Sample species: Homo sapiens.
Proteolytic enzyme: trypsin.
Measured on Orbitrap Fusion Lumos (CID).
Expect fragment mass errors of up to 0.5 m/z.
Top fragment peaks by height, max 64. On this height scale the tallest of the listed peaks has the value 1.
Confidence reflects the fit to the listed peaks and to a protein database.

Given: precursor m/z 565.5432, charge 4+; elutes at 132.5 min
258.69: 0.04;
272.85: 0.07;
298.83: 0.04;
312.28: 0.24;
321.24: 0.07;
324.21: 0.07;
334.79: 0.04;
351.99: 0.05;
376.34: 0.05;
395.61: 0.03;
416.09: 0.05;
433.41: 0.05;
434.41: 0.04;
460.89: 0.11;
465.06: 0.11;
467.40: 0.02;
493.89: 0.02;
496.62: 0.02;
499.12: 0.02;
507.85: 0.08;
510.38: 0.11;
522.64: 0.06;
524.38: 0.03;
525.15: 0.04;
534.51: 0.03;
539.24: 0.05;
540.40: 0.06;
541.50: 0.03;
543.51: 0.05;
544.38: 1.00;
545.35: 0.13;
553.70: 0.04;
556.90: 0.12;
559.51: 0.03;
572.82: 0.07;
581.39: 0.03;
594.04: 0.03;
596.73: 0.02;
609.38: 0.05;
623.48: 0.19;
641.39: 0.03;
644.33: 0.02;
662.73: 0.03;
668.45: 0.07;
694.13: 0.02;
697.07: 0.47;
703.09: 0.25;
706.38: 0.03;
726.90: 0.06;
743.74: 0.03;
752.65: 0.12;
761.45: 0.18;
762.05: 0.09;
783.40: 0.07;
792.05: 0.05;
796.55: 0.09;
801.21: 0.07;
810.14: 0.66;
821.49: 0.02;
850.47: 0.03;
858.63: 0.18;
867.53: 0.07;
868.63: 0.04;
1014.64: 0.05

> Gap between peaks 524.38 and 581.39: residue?
Difference 57.01, in line with glycine (G) (residue mass 57.02).

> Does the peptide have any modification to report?
Yes, the peptide is modified: a TMT 6/10/11-plex tag on the N-terminus.

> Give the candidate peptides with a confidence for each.
1. (tmt)-WQPPEFLLVHDSGPDHR | 99%

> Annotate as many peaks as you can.
312.28 is y2+, 524.38 is y4+, 581.39 is y5+, 668.45 is y6+, 783.40 is y7+, 460.89 is y8++, 510.38 is y9++, 697.07 is y12++, 465.06 is y12+++, 761.45 is y13++, 810.14 is y14++, 858.63 is y15++, 544.38 is b2+, 641.39 is b3+, 867.53 is b5+, 1014.64 is b6+, 796.55 is b11++, 752.65 is y13-H2O++, 623.48 is y11++ or b3-H2O+, 545.35 is b2+ 13C

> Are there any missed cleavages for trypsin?
No site was missed.